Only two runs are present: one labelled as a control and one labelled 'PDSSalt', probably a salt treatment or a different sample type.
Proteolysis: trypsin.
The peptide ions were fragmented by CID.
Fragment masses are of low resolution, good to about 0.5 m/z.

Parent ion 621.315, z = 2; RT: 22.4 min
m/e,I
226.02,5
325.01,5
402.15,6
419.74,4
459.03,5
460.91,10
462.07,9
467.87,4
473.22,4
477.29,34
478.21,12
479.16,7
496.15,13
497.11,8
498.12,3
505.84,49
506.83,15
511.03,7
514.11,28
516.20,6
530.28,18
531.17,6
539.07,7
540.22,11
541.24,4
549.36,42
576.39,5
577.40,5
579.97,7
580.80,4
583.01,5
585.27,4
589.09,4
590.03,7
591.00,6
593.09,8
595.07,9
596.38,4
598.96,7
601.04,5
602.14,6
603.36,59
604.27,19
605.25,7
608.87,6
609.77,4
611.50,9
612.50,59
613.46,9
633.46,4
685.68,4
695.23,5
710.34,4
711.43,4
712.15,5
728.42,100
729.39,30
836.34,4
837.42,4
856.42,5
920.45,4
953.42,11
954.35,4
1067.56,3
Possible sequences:
#1 GSSGPQPTGANIR (0.99)
Modified residues: none; Chemical formula: C50H84N18O19; Matched intensity: 57%; Bonds covered: 9 of 12; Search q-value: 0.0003; Neutral mass: 1240.615 Da; Residues the ladder does not order: G1-S2, P7-T8, N11-I12
Assignments: y3 at 402.15, y4 at 473.22, y9++ at 477.29, b6-H2O at 496.15, y10++ at 505.84, b6 at 514.11, y5 at 530.28, y5 M+1 at 531.17, y11-H2O++ at 540.22, y11++ at 549.36, y12++ or b7-H2O at 593.09, precursor-H2O++ at 612.50, b8-NH3 at 695.23, y7-H2O at 710.34, y7 at 728.42, y7 M+1 at 729.39, y8 at 856.42, y9 at 953.42, b12 at 1067.56